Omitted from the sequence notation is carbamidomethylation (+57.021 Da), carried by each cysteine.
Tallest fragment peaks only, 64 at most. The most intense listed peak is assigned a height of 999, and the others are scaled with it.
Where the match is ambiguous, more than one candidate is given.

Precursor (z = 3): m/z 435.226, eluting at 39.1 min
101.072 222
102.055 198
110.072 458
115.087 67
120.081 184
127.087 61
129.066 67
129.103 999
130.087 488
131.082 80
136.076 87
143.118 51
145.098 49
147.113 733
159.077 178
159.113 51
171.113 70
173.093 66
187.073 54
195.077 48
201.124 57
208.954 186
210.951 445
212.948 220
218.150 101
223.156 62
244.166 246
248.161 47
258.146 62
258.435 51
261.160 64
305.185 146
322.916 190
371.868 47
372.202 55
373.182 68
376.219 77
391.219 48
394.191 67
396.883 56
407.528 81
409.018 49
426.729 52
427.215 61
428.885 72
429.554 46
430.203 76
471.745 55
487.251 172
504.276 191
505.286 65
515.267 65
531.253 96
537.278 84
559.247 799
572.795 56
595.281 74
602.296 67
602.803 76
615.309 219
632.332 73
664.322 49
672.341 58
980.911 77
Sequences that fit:
* RSEGELQQASAK (prob. 0.99)
Modified residues: none
Calculated mass: 1302.6528 Da
Intensity explained: 52%
Precursor neutral mass: 1302.656 Da
Order not fixed by the main ion series: R1-E3
Assigned peaks: 101.072 Q immonium; 102.055 E immonium; 129.103 y(1)-H2O; 130.087 y(1)-NH3; 147.113 y(1); 201.124 y(2)-NH3; 218.150 y(2); 305.185 y(3); 373.182 b(3); 376.219 y(4); 429.554 prec-NH3+++; 430.203 b(4); 487.251 y(5)-NH3; 504.276 y(5); 531.253 a(5); 559.247 b(5); 615.309 y(6)-NH3; 632.332 y(6); 672.341 b(6)

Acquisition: The biological source of the sample is Homo sapiens. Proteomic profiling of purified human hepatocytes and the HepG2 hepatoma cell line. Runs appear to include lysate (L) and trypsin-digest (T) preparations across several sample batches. Recorded for this sample: method: Q Exactive, LC-MS/MS. Digestion protease: trypsin. MS2 fragmentation method: HCD.